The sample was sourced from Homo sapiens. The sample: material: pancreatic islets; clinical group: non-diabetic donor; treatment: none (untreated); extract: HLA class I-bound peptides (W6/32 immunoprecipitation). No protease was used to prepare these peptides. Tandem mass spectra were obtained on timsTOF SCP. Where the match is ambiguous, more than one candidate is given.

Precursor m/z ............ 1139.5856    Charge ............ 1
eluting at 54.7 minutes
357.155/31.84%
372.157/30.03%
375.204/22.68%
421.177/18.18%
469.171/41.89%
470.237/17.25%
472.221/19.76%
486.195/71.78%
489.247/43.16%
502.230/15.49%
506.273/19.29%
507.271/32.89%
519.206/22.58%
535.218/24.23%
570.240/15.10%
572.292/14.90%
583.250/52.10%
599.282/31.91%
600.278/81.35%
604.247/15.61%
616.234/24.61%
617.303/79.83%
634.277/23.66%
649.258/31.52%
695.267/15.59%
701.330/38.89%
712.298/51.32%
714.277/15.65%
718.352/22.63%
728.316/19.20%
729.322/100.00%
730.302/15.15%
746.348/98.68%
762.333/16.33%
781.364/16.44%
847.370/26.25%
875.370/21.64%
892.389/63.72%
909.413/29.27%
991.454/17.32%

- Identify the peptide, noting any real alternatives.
  FLNNQEYVL (firm, 99%)

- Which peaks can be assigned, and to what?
  int(NNQ) at 357.155, int(NQE) at 372.157, b(3)+ at 375.204, int(QEY) at 421.177, int(LNNQ) at 470.237, b(4)-NH3+ at 472.221, int(NNQE) at 486.195, b(4)+ at 489.247, int(NQEY) at 535.218, b(5)-NH3+ at 600.278, b(5)+ at 617.303, a(6)+ at 718.352, b(6)-NH3+ at 729.322, b(6)+ at 746.348, b(7)-NH3+ at 892.389, b(7)+ at 909.413, b(8)-NH3+ at 991.454

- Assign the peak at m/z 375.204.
  The peak at m/z 375.204 is b(3)+: the first 3 residues (FLN), charge 1+.

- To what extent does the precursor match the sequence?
  The deviation from the calculated m/z of 1139.5732 is +10.9 ppm.